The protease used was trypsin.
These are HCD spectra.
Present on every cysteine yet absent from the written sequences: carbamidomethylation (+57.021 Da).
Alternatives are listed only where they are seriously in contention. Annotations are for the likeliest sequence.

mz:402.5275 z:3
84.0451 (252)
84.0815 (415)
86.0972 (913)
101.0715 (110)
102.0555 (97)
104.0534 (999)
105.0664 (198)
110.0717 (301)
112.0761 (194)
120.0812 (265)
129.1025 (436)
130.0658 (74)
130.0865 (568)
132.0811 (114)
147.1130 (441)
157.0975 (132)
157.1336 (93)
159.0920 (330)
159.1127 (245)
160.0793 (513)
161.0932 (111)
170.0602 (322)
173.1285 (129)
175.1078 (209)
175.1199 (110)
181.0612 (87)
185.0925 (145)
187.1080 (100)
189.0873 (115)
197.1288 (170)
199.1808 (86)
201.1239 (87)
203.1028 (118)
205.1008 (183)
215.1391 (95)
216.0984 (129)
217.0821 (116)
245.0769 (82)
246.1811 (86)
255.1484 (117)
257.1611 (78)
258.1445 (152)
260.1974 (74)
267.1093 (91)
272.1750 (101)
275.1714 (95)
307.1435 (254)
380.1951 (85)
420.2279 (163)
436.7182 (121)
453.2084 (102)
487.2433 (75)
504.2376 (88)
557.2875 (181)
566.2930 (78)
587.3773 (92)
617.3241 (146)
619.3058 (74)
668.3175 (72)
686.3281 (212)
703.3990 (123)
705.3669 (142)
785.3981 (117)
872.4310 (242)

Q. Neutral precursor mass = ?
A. Subtract 1.00728 from the m/z and multiply the result by 3: 1204.561 Da.

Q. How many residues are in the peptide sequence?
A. 10 residues long.

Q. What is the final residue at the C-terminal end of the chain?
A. That is lysine (K).

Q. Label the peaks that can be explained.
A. y1 +K 147.1130, y2 +C 307.1435, y3 +L 420.2279, y4 +H 557.2875, y5 +E 686.3281, y6 +V 785.3981, y7 +S 872.4310, y7(2+) 436.7182, y8(2+) +T 487.2433, y1-H2O 129.1025, y1-NH3 130.0865, y5-H2O 668.3175, a2 205.1008, internal EHL 380.1951, internal SVEH 453.2084, Imm-E-H2O 84.0451, Imm-K-NH3 84.0815, Imm-L/I 86.0972, Imm-E 102.0555, Imm-M 104.0534, Imm-H 110.0717

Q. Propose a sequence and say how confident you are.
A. MTTSVEHLCK
Posterior probability: 0.99
Runners-up: n/a

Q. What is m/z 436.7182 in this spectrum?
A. m/z 436.7182 is due to y7(2+), that is, the last 7 residues (SVEHLCK), charge 2+.

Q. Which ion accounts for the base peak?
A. m/z 104.0534 = Imm-M; the immonium ion of methionine.

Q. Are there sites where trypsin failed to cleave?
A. No site was missed.